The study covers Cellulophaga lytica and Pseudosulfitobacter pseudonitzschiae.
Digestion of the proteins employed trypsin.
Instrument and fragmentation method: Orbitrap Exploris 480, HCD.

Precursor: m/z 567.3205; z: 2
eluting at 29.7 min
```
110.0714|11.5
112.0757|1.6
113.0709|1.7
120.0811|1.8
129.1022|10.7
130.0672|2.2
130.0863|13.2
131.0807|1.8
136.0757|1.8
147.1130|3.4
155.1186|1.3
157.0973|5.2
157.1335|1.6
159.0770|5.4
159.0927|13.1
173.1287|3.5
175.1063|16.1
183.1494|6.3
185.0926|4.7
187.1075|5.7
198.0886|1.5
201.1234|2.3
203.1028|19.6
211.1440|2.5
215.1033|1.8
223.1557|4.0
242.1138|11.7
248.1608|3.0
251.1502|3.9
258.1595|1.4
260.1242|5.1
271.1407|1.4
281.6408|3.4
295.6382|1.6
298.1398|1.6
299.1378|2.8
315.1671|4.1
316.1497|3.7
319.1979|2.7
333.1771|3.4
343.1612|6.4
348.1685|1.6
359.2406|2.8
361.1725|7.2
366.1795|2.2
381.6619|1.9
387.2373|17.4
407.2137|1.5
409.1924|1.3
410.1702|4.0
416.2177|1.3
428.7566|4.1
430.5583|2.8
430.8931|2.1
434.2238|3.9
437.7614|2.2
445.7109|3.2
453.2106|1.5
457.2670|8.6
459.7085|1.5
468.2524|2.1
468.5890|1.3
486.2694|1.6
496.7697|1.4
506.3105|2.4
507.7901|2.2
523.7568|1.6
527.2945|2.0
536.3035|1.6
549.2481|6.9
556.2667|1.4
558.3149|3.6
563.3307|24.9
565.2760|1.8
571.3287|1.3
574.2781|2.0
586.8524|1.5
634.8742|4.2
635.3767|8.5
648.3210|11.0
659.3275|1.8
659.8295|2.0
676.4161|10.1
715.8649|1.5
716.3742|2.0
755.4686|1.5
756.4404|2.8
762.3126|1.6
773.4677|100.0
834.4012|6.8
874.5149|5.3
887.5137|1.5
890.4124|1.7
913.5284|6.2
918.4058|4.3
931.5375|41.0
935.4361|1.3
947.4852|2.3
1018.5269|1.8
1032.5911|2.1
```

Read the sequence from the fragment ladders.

The precursor at m/z 567.3205, charge 2+, has a neutral mass of 1132.626 Da.

The y series is read from the C-terminus and starts from water plus a proton (19.018):
y(n) 359.2406: +340.2228 = a stretch of undetermined residues
y(n) 506.3105: +147.0699 = F
y(n) 563.3307: +57.0202 = G
y(n) 676.4161: +113.0854 = L/I
y(n) 773.4677: +97.0516 = P
y(n) 874.5149: +101.0472 = T
y(n) 931.5375: +57.0226 = G
y(n) 1032.5911: +101.0536 = T
Mass difference, last y ion to MH+: 101.04 = T

b ladder as read from the N-terminus, with a proton (1.007) as the base:
b2 203.1028: +202.0955 = a gap that fits A + M, or C + V, or T + T (order open)
b3 260.1242: +57.0214 = G
b4 361.1725: +101.0483 = T

Result: TTGTPLGF{340.2228}, incomplete where a mass is shown. Each L may be isoleucine.

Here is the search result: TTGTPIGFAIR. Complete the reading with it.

Gap 340.2228 -> AIR (340.222)
Peptide mass: 1132.624 Da (calculated).

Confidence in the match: 99%
Interpreted peaks:
* 120.0811 = imm. F
* 131.0807 = int. TG-28
* 159.0770 = int. TG
* 175.1063 = a2
* 183.1494 = int. PI-28
* 185.0926 = b2-18
* 203.1028 = b2
* 211.1440 = int. PI
* 242.1138 = b3-18
* 260.1242 = b3
* 333.1771 = a4
* 343.1612 = b4-18
* 359.2406 = y3
* 361.1725 = b4
* 387.2373 = y7^2
* 428.7566 = y8-18^2
* 437.7614 = y8^2
* 457.2670 = y9-18^2
* 486.2694 = int. PIGFA
* 506.3105 = y4
* 507.7901 = y10-18^2
* 558.3149 = precursor-18^2
* 563.3307 = y5
* 676.4161 = y6
* 756.4404 = y7-17
* 773.4677 = y7
* 874.5149 = y8
* 913.5284 = y9-18
* 931.5375 = y9
* 1032.5911 = y10